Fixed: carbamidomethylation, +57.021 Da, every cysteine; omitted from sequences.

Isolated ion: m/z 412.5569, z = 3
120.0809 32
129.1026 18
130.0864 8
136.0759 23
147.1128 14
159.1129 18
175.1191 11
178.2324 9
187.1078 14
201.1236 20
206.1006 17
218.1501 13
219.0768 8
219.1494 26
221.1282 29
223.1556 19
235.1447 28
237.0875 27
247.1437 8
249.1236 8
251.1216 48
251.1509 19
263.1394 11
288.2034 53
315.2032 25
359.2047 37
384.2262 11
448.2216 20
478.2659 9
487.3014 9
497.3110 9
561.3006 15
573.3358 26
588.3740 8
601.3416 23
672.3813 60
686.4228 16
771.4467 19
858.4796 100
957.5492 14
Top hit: MFVSVANKPSR
Match confidence: secure, 99%
Other candidates: none found
Monoisotopic mass: 1234.6492 Da; Measured neutral mass: 1234.649 Da; Order taken from the database: M1-F2, P9-S10
Peaks accounted for:
120.0809 32 Imm-F
129.1026 18 ?
130.0864 8 ?
136.0759 23 ?
147.1128 14 ?
159.1129 18 internal VS-CO
175.1191 11 y_1
178.2324 9 ?
187.1078 14 internal VS
201.1236 20 ?
206.1006 17 ?
218.1501 13 ?
219.0768 8 ?
219.1494 26 internal FV-CO
221.1282 29 ?
223.1556 19 ?
235.1447 28 y_4-H2O(2+)
237.0875 27 ?
247.1437 8 internal FV
249.1236 8 ?
251.1216 48 a_2
251.1509 19 ?
263.1394 11 ?
288.2034 53 ?
315.2032 25 ?
359.2047 37 y_3
384.2262 11 ?
448.2216 20 ?
478.2659 9 ?
487.3014 9 y_4
497.3110 9 ?
561.3006 15 ?
573.3358 26 ?
588.3740 8 ?
601.3416 23 y_5
672.3813 60 y_6
686.4228 16 ?
771.4467 19 y_7
858.4796 100 y_8
957.5492 14 y_9

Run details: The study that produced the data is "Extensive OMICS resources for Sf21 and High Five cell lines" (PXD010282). The study's record names Spodoptera frugiperda and Trichoplusia ni. The sample: strain: High Five; material: cells; extract: tryptic peptides, high pH reversed-phase prefractionated; method: MaxQuant Andromeda peak list, HCD FTMS. Protease for the digest: trypsin. These are deconvoluted peaks, so an ion of higher charge, the precursor included, can appear at its 1+ m/z.